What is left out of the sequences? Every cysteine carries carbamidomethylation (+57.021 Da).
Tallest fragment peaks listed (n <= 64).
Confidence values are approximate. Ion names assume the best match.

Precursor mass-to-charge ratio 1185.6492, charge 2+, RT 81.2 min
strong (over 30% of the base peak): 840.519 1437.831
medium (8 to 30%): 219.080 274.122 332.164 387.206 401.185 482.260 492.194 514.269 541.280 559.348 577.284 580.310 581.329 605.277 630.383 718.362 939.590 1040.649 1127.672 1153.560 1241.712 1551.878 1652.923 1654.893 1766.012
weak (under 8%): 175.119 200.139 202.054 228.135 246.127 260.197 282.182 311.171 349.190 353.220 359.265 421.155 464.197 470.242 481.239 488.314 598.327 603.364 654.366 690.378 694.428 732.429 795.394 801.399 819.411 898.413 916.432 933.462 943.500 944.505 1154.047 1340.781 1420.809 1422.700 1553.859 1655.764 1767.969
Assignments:
219.080	b2
246.127	int IC-CO
260.197	y2
274.122	int IC
282.182	int PIA
311.171	int NPV
332.164	b3
353.220	int PIAA
359.265	y3
387.206	int ICI
421.155	int M(ox)IC
464.197	a4
482.260	int PIAAE
488.314	y4
492.194	b4
541.280	b5-CH4SO
559.348	y5
577.284	a5
581.329	int PIAAEV
605.277	b5
630.383	y6
654.366	b6-CH4SO
718.362	b6
801.399	b7-H2O
819.411	b7
840.519	y8
916.432	b8-NH3
933.462	b8
939.590	y9
1127.672	y11
1241.712	y12
1340.781	y13
1420.809	y14-NH3
1437.831	y14
1551.878	y15
1652.923	y16
1766.012	y17
Assignment: AM(ox)ICIITNPVNSTVPIAAEVLK
Match confidence: probable, 90%
Elemental formula: C104H180N26O32S2; Theoretical neutral mass: 2369.2698 Da; Mass error: +5.9 ppm; Intensity explained: 78%; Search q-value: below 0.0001; Taxon: Dreissena polymorpha; Precursor neutral mass: 2369.284 Da; Residues the ladder does not order: A1-M2, S12-T13, P15-I16, L21-K22

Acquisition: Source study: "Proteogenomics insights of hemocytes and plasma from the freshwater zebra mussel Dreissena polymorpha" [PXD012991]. The origin of the sample is Dreissena polymorpha. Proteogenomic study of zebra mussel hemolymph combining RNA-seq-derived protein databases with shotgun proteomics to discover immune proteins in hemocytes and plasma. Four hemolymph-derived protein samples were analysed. Digested with trypsin. Acquisition was done on Q Exactive.